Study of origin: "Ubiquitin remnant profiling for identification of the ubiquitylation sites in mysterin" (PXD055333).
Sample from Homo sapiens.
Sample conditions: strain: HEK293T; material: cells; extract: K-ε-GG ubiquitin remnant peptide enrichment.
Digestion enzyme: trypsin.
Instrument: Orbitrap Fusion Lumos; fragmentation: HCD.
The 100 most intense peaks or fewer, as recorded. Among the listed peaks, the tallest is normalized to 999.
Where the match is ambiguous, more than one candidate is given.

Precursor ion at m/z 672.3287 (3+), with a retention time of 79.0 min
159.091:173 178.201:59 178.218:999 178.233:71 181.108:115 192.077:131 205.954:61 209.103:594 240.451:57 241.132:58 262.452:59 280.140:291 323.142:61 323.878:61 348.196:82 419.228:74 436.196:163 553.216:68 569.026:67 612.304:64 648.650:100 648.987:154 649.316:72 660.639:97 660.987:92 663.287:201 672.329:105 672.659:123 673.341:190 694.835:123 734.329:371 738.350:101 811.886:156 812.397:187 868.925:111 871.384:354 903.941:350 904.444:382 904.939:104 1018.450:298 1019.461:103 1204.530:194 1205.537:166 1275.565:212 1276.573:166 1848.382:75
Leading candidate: AHALFSLAWFHAAC[+57.0215]QER
Est. probability: 0.99
Competing matches: none in contention
Mods: carbamidomethylation on C14 | Formula: C92H131N27O23S | Monoisotopic mass: 2013.9632 Da | Share of listed intensity explained: 67% | Bond coverage: 12 of 16 | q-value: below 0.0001 | Protein match: Cytoplasmic dynein 2 heavy chain 1 (DYNC2H1, Q8NCM8) | Taxon: Homo sapiens | Order not shown by the fragments: A13-R17
Marked peaks:
159.091: immonium W
181.108: a2
209.103: b2
280.140: b3
323.142: y5-H2O^2+
419.228: ALFS internal
436.196: y7^2+
648.650: y16^3+
648.987: y16^3+ 13C
649.316: y16^3+ 13C2
663.287: y5
672.329: p^3+
672.659: p^3+ 13C
694.835: y11^2+
734.329: y6
738.350: y12^2+
811.886: y13^2+
871.384: y7
903.941: y15^2+
904.444: y15^2+ 13C
904.939: y15^2+ 13C2
1018.450: y8
1019.461: y8 13C
1204.530: y9
1205.537: y9 13C
1275.565: y10
1276.573: y10 13C